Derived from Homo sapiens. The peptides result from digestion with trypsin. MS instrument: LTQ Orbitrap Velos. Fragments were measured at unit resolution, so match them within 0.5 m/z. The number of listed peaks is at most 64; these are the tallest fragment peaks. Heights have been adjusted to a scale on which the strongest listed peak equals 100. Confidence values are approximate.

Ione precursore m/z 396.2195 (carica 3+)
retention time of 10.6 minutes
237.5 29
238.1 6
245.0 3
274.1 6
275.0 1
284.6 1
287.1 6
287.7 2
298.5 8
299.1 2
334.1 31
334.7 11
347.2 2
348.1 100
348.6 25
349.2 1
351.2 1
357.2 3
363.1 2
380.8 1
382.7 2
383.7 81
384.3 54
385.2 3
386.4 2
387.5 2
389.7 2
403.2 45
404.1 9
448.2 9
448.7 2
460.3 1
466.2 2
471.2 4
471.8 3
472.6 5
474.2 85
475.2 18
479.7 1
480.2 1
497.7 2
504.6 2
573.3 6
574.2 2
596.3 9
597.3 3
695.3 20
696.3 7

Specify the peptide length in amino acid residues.
It has 10 residues.

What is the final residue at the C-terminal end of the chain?
R, arginine.

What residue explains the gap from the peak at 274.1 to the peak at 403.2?
With a residue mass of 129.0, glutamate (E) matches the gap of 129.1.

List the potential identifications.
EVKEQVAEVR
Certainty: 99%

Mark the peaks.
y2: 274.1
y3: 403.2
y4: 474.2
y4(2+): 237.5
y5: 573.3
y5(2+): 287.1
b5-H2O: 596.3
b6-H2O: 695.3
b6-H2O(2+): 348.1
b7-H2O(2+): 383.7
b8-H2O(2+): 448.2
y3 13C: 404.1
y4 13C: 475.2
y5 13C: 574.2
b5-H2O 13C: 597.3
b6-H2O 13C: 696.3

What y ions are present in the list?
y2, y3, y4 and y5.

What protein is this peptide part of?
Apolipoprotein E (APOE, P02649), residues 249 to 258.

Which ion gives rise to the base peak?
m/z 348.1 represents b6-H2O(2+), namely the first 6 residues (EVKEQV), charge 2+ after loss of water.